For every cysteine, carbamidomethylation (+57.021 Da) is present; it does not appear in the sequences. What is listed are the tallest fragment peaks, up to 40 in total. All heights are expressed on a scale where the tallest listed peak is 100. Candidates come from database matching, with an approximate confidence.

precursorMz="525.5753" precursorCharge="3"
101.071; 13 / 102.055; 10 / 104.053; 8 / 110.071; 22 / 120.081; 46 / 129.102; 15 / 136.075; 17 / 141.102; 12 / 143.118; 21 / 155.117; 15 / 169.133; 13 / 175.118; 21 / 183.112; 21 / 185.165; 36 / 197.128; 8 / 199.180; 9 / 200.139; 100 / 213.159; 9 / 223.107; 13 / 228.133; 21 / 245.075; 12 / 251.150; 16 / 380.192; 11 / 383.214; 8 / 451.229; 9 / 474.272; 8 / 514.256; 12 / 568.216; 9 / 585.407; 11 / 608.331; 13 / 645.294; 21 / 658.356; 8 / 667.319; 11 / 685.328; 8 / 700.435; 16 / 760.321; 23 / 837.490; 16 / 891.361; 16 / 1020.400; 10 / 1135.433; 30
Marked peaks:
* 175.118 = y1 +R
* 383.214 = y3 +HA
* 514.256 = y4 +M
* 645.294 = y5 +M
* 760.321 = y6 +D
* 891.361 = y7 +M
* 1020.400 = y8 +E
* 1135.433 = y9 +D
* 568.216 = y9 2+
* 228.133 = b2 +NI
* 200.139 = a2
* 185.165 = internal LV-CO
* 213.159 = internal LV
* 245.075 = internal DE
* 102.055 = immonium E
* 104.053 = immonium M
* 110.071 = immonium H
Peptide: NILVDEMDMMHAR
Posterior probability: 99%
Could also be: n/a
Calculated monoisotopic mass: 1573.7051 Da | Mass error: -0.7 ppm | Share of listed intensity explained: 53% | Bond coverage: 9 of 12 | Species: Homo sapiens | Observed mass: 1573.704 Da | Stretches of unproven order: N1-I2, L3-V4, H11-A12

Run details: organism=Homo sapiens. The digest was prepared with trypsin. Fragmentation mode: HCD.